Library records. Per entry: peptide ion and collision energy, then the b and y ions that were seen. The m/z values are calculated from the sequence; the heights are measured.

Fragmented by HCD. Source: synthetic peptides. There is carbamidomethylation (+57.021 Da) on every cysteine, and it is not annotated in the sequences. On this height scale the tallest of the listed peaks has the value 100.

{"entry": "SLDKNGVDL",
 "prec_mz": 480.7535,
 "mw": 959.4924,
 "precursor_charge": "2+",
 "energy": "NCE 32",
 "moz": [132.102, 201.123, 247.129, 316.150, 444.245, 517.262, 558.288, 615.310, 645.357, 714.378, 760.384, 829.405, 873.468],
 "RelativeIntensity": [69.0, 100.0, 91.0, 10.0, 6.0, 5.0, 14.0, 26.0, 20.0, 16.0, 97.0, 28.0, 2.0],
 "label": ["y1", "b2", "y2", "b3", "b4", "y5", "b5", "b6", "y6", "b7", "y7", "b8", "y8"]}

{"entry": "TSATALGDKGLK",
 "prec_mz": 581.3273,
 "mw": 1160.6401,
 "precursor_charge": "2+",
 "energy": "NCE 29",
 "moz": [147.113, 189.087, 260.124, 361.172, 401.245, 432.209, 445.313, 451.769, 487.287, 530.803, 560.340, 617.362, 730.446, 801.483, 902.531, 973.568],
 "RelativeIntensity": [35.0, 44.0, 24.0, 22.0, 5.0, 7.0, 23.0, 26.0, 73.0, 48.0, 21.0, 100.0, 97.0, 87.0, 82.0, 77.0],
 "label": ["y1", "b2", "b3", "b4", "y8++", "b5", "y4", "y9++", "y10++", "y11++", "y5", "y6", "y7", "y8", "y9", "y10"]}

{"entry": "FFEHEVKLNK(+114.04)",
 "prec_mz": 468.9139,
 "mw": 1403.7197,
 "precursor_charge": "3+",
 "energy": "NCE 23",
 "moz": [244.645, 261.156, 281.126, 295.144, 308.692, 345.648, 358.227, 375.199, 395.182, 422.748, 424.187, 459.229, 488.283, 491.277, 515.771, 555.799, 561.246, 572.793, 616.378, 629.333, 690.288, 715.446, 789.357, 844.489, 917.452, 1030.536, 1144.579],
 "RelativeIntensity": [6.0, 30.0, 3.0, 49.0, 2.0, 10.0, 12.0, 12.0, 2.0, 3.0, 12.0, 11.0, 9.0, 48.0, 20.0, 99.0, 10.0, 54.0, 8.0, 100.0, 25.0, 6.0, 18.0, 6.0, 8.0, 4.0, 2.0],
 "label": ["y3++", "y1", "b4++", "b2", "y4++", "b5++", "y5++", "y2", "b6++", "y6++", "b3", "b7++", "y3", "y7++", "b8++", "y8++", "b4", "b9++", "y4", "y9++", "b5", "y5", "b6", "y6", "b7", "b8", "b9"]}

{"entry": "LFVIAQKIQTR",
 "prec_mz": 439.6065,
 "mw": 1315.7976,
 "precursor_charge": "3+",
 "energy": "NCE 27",
 "moz": [175.119, 261.160, 276.167, 323.206, 360.228, 387.235, 404.225, 422.754, 479.296, 517.309, 528.830, 602.364, 645.404, 773.463, 844.500, 957.584],
 "RelativeIntensity": [8.0, 34.0, 3.0, 4.0, 8.0, 3.0, 9.0, 47.0, 57.0, 21.0, 100.0, 45.0, 21.0, 11.0, 29.0, 5.0],
 "label": ["y1", "b2", "y2", "y5++", "b3", "y6++", "y3", "y7++", "y8++", "y4", "y9++", "y10++", "y5", "y6", "y7", "y8"]}

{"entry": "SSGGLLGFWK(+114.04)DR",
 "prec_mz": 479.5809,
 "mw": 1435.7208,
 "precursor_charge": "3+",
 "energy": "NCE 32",
 "moz": [175.071, 175.119, 266.646, 289.114, 290.146, 359.685, 402.198, 433.219, 461.730, 518.272, 532.284, 572.304, 574.814, 603.325, 631.836, 675.352, 718.363, 719.372, 865.432, 922.453, 1035.537],
 "RelativeIntensity": [23.0, 17.0, 1.0, 5.0, 21.0, 14.0, 8.0, 9.0, 4.0, 11.0, 63.0, 3.0, 5.0, 2.0, 2.0, 2.0, 79.0, 26.0, 28.0, 100.0, 19.0],
 "label": ["b2", "y1", "y3++", "b4", "y2", "y4++", "b5", "y5++", "y6++", "y7++", "y3", "b7", "y8++", "y9++", "y10++", "y11++", "y4", "b8", "y5", "y6", "y7"]}

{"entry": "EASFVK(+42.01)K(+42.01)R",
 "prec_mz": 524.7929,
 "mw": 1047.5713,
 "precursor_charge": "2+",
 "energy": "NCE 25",
 "moz": [175.119, 201.087, 288.119, 307.703, 345.224, 381.237, 424.753, 435.187, 460.272, 515.330, 534.256, 614.398, 761.467, 848.499, 919.536],
 "RelativeIntensity": [11.0, 12.0, 6.0, 11.0, 25.0, 20.0, 27.0, 3.0, 3.0, 100.0, 3.0, 64.0, 22.0, 32.0, 2.0],
 "label": ["y1", "b2", "b3", "y4++", "y2", "y5++", "y6++", "b4", "y7++", "y3", "b5", "y4", "y5", "y6", "y7"]}